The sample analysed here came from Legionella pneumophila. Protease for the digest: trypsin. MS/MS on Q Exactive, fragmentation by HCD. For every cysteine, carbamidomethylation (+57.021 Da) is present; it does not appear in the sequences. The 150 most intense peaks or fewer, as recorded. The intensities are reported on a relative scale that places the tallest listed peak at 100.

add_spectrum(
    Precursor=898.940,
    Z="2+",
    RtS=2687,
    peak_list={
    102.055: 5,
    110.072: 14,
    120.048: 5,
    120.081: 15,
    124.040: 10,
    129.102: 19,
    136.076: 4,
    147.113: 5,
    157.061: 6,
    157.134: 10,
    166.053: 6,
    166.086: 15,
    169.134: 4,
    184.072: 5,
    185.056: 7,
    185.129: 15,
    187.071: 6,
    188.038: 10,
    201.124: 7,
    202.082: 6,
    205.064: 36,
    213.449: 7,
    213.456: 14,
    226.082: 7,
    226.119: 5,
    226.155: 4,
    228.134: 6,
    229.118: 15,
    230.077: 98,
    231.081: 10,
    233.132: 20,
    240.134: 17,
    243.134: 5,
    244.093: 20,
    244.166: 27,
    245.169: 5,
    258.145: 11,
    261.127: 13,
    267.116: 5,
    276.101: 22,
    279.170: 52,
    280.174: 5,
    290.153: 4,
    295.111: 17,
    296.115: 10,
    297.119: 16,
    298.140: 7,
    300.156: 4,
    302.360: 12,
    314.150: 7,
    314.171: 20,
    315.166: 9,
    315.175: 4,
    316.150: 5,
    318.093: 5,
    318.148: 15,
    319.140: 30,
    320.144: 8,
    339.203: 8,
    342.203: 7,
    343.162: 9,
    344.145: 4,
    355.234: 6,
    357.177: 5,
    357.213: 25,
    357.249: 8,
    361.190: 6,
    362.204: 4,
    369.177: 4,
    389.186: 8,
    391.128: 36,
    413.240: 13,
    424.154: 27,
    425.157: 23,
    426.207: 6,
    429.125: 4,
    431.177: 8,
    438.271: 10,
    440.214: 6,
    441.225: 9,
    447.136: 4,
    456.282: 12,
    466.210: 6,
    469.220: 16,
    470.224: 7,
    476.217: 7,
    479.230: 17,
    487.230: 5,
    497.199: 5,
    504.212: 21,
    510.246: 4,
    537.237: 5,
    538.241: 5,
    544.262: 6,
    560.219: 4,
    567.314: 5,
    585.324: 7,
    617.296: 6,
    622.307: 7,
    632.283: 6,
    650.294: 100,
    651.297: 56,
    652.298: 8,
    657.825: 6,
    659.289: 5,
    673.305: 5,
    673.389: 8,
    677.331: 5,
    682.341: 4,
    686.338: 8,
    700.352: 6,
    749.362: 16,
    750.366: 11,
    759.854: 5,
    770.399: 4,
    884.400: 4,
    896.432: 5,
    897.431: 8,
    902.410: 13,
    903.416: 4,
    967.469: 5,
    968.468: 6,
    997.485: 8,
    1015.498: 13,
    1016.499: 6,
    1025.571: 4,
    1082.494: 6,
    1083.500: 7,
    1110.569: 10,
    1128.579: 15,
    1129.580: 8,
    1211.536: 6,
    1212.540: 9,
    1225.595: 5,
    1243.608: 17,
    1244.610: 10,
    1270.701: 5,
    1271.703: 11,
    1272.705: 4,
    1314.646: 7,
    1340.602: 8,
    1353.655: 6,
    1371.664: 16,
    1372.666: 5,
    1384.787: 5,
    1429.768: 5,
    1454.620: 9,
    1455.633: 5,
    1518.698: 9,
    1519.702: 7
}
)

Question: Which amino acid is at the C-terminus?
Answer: Phenylalanine (F).

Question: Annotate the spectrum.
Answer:
166.09: y1 +F
279.17: y2 +I
426.21: y3 +M[Oxidation]
1212.54: y11
258.15: b2 +EK
357.21: b3 +V
456.28: b4 +V
585.32: b5 +E
700.35: b6 +D
902.41: b8 +SD
1015.50: b9 +L
1128.58: b10 +L
1243.61: b11 +D
622.31: b11^2+
1314.65: b12 +A
657.83: b12^2+
1371.66: b13 +G
686.34: b13^2+
1518.70: b14 +M[Oxidation]
759.85: b14^2+
240.13: b2-H2O
339.20: b3-H2O
438.27: b4-H2O
567.31: b5-H2O
682.34: b6-H2O
884.40: b8-H2O
997.49: b9-H2O
1110.57: b10-H2O
1225.60: b11-H2O
1353.66: b13-H2O
677.33: b13-H2O^2+
102.06: a1
244.09: internal DAG
276.10: internal AGM[Oxidation]
298.14: internal SDL-H2O
300.16: internal LDA
316.15: internal SDL
318.09: internal DSD
318.15: internal GM[Oxidation]I
342.20: internal DLL
344.15: internal VED
357.18: internal LDAG
389.19: internal AGM[Oxidation]I
391.13: internal DAGM[Oxidation]
413.24: internal LLDA
431.18: internal VEDS
447.14: internal EDSD
120.08: immonium F
280.17: y2 13C
903.42: b8 13C
1016.50: b9 13C
1129.58: b10 13C
1244.61: b11 13C
1372.67: b13 13C
1519.70: b14 13C

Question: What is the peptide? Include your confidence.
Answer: {"EKVVEDSDLLDAGM[Oxidation]IF": "99%"}